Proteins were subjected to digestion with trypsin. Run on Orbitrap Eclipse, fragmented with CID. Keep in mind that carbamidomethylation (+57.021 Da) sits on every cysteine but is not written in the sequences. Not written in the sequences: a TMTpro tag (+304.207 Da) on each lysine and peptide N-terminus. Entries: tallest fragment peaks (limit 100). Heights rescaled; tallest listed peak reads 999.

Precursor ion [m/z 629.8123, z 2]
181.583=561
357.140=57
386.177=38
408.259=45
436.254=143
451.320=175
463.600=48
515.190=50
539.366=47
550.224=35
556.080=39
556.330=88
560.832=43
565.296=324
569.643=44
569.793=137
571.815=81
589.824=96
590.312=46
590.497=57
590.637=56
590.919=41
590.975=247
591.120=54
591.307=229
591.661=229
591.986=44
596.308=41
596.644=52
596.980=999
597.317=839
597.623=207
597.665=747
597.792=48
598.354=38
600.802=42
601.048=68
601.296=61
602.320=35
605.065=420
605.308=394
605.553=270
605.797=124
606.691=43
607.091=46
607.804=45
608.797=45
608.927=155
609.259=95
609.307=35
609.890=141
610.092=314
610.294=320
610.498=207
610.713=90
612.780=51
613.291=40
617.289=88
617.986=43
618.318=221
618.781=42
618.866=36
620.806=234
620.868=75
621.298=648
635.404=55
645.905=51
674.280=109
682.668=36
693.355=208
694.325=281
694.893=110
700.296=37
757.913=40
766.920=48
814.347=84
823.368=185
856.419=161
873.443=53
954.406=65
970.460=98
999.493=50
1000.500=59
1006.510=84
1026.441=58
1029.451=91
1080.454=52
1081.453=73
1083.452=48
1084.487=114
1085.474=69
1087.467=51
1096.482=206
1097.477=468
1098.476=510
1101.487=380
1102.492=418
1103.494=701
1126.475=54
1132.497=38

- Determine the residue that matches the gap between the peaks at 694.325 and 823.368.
  A gap of 129.043 fits glutamate (E), residue mass 129.043.

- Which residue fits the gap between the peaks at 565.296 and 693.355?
  Observed 128.059, residue mass 128.059, matched to glutamine (Q).

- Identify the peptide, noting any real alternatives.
  MEQYNNR
Posterior probability: 98%
Other possibilities: nothing close

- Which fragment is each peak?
  y3-NH3 386.177, a1 408.259, b1 436.254, b2 565.296, prec-H2O++ 620.806, prec-NH3++ 621.298, b3 693.355, y5 694.325, y6 823.368, b4 856.419, b5 970.460

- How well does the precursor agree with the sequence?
  m/z (calc) = 629.8121; error = +0.3 ppm.